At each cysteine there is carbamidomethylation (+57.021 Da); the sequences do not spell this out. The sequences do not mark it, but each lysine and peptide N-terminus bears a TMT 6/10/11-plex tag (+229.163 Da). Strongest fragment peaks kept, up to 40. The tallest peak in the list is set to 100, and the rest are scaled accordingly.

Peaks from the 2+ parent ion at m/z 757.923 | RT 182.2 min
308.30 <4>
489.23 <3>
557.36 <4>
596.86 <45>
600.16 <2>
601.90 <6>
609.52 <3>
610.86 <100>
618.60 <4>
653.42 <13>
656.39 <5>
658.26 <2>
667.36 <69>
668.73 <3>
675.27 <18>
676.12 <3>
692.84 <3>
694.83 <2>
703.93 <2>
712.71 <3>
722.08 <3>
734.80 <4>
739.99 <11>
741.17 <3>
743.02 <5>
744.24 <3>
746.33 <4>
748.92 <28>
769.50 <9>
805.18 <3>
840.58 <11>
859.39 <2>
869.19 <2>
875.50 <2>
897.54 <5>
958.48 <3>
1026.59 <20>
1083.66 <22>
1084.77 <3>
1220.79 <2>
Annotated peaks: 489.23 = y4; 675.27 = y6; 746.33 = y7; 859.39 = y8; 958.48 = y9; 557.36 = b3; 656.39 = b4; 769.50 = b5; 840.58 = b6; 897.54 = b7; 1026.59 = b8; 1083.66 = b9; 1220.79 = b10; 610.86 = b10 2+; 667.36 = b11 2+; 748.92 = parent-H2O 2+; 676.12 = y6 isotope; 1084.77 = b9 isotope
Rank 1: VVEVLAGEGHLY (firm, 99%)
Elemental formula: C67[13C]4H112N15[15N]O20 | Bond coverage: 9 of 11 | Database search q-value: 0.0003 | Protein: Fatty acid synthase (Fasn, P12785) | Organism: Rattus norvegicus | Precursor neutral mass: 1513.831 Da | Residues whose order the peaks leave open: V1-E3

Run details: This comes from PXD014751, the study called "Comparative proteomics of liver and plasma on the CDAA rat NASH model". The sample was obtained from Rattus norvegicus. Sample conditions: strain: Han Wistar (RjHan:WI); time: 12 weeks on diet; diet: CDAA and CSAA animals mixed in one TMT plex. Peptides were generated by digestion with trypsin. Acquired on Orbitrap Fusion Lumos with CID. Expect fragment mass errors of up to 0.5 m/z.